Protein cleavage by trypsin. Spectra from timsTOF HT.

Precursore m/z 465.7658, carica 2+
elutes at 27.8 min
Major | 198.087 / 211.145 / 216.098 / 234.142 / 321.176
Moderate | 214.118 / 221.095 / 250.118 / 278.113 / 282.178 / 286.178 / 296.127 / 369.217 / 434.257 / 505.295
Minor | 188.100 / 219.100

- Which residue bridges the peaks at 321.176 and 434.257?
  The match is leucine or isoleucine (L/I): gap 113.081, residue mass 113.084.

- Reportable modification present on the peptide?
  No, there is none to report.

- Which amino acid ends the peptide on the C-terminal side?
  Lysine [K].

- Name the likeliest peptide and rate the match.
  QSPIAISSK
Est. probability: 0.99

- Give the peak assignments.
  188.100 = a(2); 198.087 = b(2)-H2O; 216.098 = b(2); 234.142 = y(2); 282.178 = internal PIA; 296.127 = b(3)-NH3; 321.176 = y(3); 434.257 = y(4); 505.295 = y(5)

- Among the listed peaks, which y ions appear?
  y2, y3, y4 and y5.

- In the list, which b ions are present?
  b2.

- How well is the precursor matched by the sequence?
  The m/z should be 465.7664 in theory, so the error is -1.2 ppm.